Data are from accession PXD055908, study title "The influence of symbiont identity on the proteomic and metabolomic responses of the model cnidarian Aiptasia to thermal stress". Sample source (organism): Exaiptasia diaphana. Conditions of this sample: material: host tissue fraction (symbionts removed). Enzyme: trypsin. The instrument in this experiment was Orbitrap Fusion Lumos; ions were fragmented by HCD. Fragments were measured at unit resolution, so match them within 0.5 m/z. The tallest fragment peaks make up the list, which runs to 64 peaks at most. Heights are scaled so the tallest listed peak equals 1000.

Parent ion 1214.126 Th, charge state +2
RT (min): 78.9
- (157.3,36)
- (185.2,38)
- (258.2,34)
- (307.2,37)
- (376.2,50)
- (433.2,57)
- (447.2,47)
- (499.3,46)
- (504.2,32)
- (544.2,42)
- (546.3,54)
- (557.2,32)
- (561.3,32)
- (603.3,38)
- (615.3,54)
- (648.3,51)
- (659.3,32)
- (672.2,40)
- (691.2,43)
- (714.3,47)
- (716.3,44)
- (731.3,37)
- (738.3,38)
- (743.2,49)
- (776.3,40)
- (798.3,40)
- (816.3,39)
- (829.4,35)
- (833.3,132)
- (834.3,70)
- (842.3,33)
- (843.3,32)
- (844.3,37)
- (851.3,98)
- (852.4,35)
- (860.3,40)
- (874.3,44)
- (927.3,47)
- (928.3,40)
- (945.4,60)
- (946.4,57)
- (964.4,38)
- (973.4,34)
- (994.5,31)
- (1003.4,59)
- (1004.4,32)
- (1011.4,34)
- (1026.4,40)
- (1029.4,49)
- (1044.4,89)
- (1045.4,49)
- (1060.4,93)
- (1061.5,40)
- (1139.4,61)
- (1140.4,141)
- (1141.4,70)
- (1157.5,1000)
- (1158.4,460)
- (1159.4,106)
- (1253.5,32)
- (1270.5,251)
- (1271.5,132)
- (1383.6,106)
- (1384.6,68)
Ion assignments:
307.2 → y(2) +C(cam)K
648.3 → y(5) +NNL
776.3 → y(7) +GA
833.3 → y(8) +G
946.4 → y(9) +L
1003.4 → y(10) +G
1060.4 → y(11) +G
1383.6 → y(14) +ILP
874.3 → b(8)
945.4 → b(9) +A
1044.4 → b(10) +V
816.3 → y(8)-NH3
927.3 → b(9)-H2O
1026.4 → b(10)-H2O
731.3 → a(7)
1140.4 → b(11)-NH3 or y(12)-NH3
1157.5 → y(12) or b(11)
1270.5 → y(13) or b(12)
834.3 → y(8) M+1
1004.4 → y(10) M+1
1045.4 → b(10) M+1
1061.5 → y(11) M+1
1384.6 → y(14) M+1
Proposed peptide: AIEQGPYDAVILPGGLGGANNLC(cam)K (confident)
Modifications: carbamidomethylation on C23
Intensity explained: 53%
Bond coverage: 10 of 23
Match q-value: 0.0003
Neutral mass: 2426.237 Da
Residues whose order the peaks leave open: A1-D8, I11-P13, G18-A19, N20-L22, C23-K24